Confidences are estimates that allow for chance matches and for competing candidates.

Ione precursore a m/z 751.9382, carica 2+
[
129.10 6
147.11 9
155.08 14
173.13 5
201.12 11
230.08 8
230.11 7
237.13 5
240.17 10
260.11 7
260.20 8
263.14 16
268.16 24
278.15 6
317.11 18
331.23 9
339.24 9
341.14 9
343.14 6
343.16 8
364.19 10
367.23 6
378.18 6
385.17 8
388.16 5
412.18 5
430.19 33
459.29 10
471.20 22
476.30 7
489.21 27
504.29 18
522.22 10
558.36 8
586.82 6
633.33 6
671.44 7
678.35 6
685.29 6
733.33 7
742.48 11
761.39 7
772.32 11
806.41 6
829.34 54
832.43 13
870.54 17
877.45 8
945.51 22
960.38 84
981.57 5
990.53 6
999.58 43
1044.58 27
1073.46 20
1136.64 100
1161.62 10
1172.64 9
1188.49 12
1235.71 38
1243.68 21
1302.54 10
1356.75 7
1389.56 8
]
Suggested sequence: GPIVHEQALVQALK
Confidence: 0.99
Modified residues: none | Formula: C68H115N19O19 | Theoretical neutral mass: 1501.8617 Da | Mass error: +0.1 ppm | Bond coverage: 12 of 13 | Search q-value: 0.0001 | Protein's organism: Staphylococcus aureus | Measured neutral mass: 1501.862 Da | Residues the ladder does not order: G1-P2
Fragment assignments:
m/z 129.10: y1-H2O
m/z 147.11: y1
m/z 155.08: b2
m/z 237.13: internal VH
m/z 240.17: a3
m/z 260.20: y2
m/z 268.16: b3
m/z 331.23: y3
m/z 339.24: a4
m/z 367.23: b4
m/z 459.29: y4
m/z 476.30: a5
m/z 504.29: b5
m/z 558.36: y5
m/z 586.82: b11 2+
m/z 633.33: b6
m/z 671.44: y6
m/z 742.48: y7
m/z 761.39: b7
m/z 832.43: b8
m/z 870.54: y8
m/z 945.51: b9
m/z 981.57: y9-H2O
m/z 999.58: y9
m/z 1044.58: b10
m/z 1136.64: y10
m/z 1172.64: b11
m/z 1235.71: y11
m/z 1243.68: b12
m/z 1356.75: b13

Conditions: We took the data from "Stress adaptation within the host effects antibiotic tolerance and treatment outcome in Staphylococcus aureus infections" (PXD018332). The sample was prepared from Staphylococcus aureus. Experimental condition: extract: insoluble protein fraction, trypsin digest. The peptides come from proteins digested with trypsin. Acquired on Q Exactive.